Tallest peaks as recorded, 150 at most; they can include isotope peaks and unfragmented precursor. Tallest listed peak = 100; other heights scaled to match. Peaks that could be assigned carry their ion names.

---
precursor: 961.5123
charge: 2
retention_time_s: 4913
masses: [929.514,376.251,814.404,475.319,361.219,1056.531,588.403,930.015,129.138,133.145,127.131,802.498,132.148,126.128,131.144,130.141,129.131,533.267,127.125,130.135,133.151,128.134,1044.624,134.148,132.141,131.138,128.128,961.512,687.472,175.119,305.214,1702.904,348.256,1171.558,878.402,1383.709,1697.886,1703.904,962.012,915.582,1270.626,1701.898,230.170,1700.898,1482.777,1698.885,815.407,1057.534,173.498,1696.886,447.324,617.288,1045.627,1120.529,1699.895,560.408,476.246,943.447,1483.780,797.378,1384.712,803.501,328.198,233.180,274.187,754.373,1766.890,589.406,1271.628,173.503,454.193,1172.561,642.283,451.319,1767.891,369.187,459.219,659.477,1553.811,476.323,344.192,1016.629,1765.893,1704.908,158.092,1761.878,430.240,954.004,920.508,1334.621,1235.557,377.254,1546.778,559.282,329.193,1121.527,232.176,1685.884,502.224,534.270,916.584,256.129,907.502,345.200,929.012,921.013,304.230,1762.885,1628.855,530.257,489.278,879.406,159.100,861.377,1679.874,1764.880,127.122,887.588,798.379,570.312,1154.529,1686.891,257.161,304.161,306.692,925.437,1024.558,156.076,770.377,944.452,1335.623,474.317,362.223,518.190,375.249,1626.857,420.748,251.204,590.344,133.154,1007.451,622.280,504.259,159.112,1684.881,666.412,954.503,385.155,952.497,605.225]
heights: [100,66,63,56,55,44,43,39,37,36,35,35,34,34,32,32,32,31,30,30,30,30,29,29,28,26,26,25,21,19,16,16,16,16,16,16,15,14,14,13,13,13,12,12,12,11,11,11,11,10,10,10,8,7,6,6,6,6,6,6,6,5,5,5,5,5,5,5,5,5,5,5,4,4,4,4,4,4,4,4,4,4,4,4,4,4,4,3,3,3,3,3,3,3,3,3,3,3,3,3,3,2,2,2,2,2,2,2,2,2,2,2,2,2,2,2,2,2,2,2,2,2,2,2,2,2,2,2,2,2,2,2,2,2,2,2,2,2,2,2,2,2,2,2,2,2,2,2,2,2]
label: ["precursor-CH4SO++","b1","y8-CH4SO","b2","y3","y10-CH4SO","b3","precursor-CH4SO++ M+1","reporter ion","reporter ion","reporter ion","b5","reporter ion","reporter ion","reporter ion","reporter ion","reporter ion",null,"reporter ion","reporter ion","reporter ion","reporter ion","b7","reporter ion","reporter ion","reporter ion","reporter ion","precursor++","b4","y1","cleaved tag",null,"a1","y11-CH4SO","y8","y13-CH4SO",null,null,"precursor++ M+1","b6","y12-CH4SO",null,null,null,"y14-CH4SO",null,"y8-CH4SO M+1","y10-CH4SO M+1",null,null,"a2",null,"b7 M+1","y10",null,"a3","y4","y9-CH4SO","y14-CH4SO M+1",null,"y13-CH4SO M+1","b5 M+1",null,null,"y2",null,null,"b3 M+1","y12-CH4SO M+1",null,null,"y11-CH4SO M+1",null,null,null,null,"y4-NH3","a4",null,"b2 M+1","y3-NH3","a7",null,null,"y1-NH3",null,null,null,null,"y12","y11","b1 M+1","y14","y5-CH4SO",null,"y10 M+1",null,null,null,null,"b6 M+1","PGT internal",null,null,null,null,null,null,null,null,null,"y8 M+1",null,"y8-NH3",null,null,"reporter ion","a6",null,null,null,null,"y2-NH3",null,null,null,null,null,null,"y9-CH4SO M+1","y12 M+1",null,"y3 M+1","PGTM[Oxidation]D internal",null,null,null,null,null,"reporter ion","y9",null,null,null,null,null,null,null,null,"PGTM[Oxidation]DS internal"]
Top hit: [TMTpro]-AVLVDLEPGTM[Oxidation]DSVR
ID confidence: very high
Theoretical neutral mass: 1921.0151 Da | Error: -2.6 ppm | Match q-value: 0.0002 | Precursor neutral mass: 1921.010 Da

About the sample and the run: organism=Rattus norvegicus. Sample details: material: whole brain. Digest: trypsin. For these measurements the instrument was Orbitrap Fusion and fragmentation was done by HCD.